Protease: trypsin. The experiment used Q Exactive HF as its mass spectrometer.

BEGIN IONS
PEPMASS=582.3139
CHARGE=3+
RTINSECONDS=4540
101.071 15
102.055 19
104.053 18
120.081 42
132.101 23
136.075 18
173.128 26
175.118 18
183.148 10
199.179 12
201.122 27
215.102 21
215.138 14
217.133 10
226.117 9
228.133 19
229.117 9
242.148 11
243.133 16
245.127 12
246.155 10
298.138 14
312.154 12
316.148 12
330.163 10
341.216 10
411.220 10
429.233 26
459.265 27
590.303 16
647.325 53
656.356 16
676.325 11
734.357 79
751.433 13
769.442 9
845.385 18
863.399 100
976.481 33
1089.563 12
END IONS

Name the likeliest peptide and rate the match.
VDTIVQLIESGMNVAR (confidence 99%)

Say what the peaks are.
mz,ion
175.118,y1
246.155,y2
459.265,y4
590.303,y5
647.325,y6
734.357,y7
863.399,y8
976.481,y9
1089.563,y10
215.102,b2
316.148,b3
429.233,b4
656.356,b6
769.442,b7
845.385,y8-H2O
298.138,b3-H2O
411.220,b4-H2O
751.433,b7-H2O
215.138,int TI
228.133,int VQ
242.148,int QL
243.133,int IE
312.154,int DTI-H2O
330.163,int DTI
341.216,int IVQ
101.071,imm(Q)
102.055,imm(E)
104.053,imm(M)